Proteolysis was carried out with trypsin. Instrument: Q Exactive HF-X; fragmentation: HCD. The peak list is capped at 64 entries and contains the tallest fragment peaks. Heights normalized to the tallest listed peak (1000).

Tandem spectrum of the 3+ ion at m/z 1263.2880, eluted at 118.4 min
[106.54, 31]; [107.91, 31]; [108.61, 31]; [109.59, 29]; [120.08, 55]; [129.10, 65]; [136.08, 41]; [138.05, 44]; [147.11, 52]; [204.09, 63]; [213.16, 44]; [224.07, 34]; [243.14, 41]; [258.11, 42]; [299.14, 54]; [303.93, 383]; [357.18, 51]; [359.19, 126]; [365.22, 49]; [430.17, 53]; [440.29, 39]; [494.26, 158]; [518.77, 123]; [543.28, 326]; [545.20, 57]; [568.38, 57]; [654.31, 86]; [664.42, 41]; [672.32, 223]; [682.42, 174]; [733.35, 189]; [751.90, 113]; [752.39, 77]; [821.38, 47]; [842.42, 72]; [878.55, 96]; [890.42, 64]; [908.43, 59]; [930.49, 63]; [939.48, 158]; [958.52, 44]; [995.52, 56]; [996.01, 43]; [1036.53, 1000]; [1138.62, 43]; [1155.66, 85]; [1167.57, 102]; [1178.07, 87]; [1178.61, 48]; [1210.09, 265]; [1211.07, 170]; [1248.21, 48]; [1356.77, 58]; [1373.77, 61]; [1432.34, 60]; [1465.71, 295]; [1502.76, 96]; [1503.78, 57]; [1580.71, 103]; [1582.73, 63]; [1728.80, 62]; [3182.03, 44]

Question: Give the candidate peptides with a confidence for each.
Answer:
  LVLNKNPVNYFAEVEQMAFDPSNMPPGIEPSPDK (secure)

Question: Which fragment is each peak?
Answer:
* 120.08 = imm F
* 129.10 = y1-H2O+
* 136.08 = imm Y
* 147.11 = y1+
* 213.16 = b2+
* 243.14 = int(NK)
* 258.11 = int(EQ)
* 299.14 = int(PSN)
* 357.18 = int(VEQ)
* 359.19 = y3+
* 365.22 = int(PPGI)
* 430.17 = int(PSNM)
* 440.29 = b4+
* 494.26 = int(PPGIE)
* 518.77 = y10++
* 543.28 = y5+
* 568.38 = b5+
* 654.31 = y6-H2O+
* 664.42 = b6-H2O+
* 672.32 = y6+
* 682.42 = b6+
* 733.35 = y14++
* 751.90 = b13++
* 842.42 = y8+
* 878.55 = b8+
* 939.48 = y9+
* 995.52 = b17++
* 1036.53 = y10+
* 1138.62 = b10-NH3+
* 1155.66 = b10+
* 1167.57 = y11+
* 1373.77 = b12+
* 1465.71 = y14+
* 1580.71 = y15+

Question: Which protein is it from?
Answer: Catalase (Cat, P24270), residues 316 to 349.